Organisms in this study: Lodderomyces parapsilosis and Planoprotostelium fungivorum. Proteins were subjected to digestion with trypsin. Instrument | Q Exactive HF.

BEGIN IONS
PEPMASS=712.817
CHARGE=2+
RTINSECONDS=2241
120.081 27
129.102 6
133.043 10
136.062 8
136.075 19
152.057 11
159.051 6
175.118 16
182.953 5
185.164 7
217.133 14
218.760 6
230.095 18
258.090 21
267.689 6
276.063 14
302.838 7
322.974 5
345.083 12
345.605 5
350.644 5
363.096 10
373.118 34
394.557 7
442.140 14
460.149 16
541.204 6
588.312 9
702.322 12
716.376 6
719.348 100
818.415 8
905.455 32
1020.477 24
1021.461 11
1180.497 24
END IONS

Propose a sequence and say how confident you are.
FPC(cam)DSVPC(cam)STVR, high

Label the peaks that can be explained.
- 120.081: immonium F
- 133.043: immonium C(cam)
- 175.118: y1
- 217.133: a2
- 230.095: internal PC(cam)-CO
- 258.090: internal PC(cam)
- 276.063: internal C(cam)D
- 345.083: internal C(cam)DS-H2O
- 363.096: internal C(cam)DS
- 373.118: internal PC(cam)D
- 460.149: internal PC(cam)DS
- 702.322: y6-NH3
- 719.348: y6
- 818.415: y7
- 905.455: y8
- 1020.477: y9
- 1180.497: y10